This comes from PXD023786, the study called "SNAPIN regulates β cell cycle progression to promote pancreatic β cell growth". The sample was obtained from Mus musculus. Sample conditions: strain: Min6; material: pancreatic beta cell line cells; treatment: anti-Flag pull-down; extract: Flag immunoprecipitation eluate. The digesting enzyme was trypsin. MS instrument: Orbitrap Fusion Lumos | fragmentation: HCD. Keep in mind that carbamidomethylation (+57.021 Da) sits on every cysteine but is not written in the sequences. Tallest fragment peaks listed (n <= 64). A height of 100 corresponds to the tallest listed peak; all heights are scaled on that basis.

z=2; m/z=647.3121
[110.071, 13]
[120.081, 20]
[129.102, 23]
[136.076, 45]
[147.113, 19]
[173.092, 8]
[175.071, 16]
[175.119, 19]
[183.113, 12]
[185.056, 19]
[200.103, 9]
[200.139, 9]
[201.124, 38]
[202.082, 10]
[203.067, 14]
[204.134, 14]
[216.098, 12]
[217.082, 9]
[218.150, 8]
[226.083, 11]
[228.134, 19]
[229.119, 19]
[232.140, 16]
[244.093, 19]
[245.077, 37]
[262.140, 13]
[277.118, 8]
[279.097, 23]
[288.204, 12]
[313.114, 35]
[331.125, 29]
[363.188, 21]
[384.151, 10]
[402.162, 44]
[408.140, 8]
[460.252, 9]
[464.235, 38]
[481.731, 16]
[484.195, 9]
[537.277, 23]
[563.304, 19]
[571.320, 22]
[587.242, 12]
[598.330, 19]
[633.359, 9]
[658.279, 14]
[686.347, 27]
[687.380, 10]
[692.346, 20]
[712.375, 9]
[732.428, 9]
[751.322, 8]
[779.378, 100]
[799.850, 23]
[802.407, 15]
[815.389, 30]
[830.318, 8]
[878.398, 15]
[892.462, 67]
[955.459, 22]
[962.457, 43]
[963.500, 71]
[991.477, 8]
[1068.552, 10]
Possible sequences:
1) DSQALSEVTTDK, 0.99
Precursor mass error: +0.0 ppm; Bond coverage: 10 of 11; Protein: Pericentrin (Pcnt, P48725); Species: Mus musculus; Order not shown by the fragments: D1-S2
Annotated peaks: y7 779.38 | y9 963.50 | y8 892.46 | b4 402.16 | int(LS) 201.12 | y4 464.24 | b3-H2O 313.11 | b3 331.13 | y1-H2O 129.10 | y10-H2O²⁺ 537.28 | y3 363.19 | y6 692.35 | int(EV) 229.12 | b2-H2O 185.06 | y5 563.30 | y1 147.11 | a2 175.07 | b2 203.07 | y2 262.14 | int(LS-H2O) 183.11 | int(SQ) 216.10 | b4-H2O 384.15 | int(SE) 217.08 | int(QA) 200.10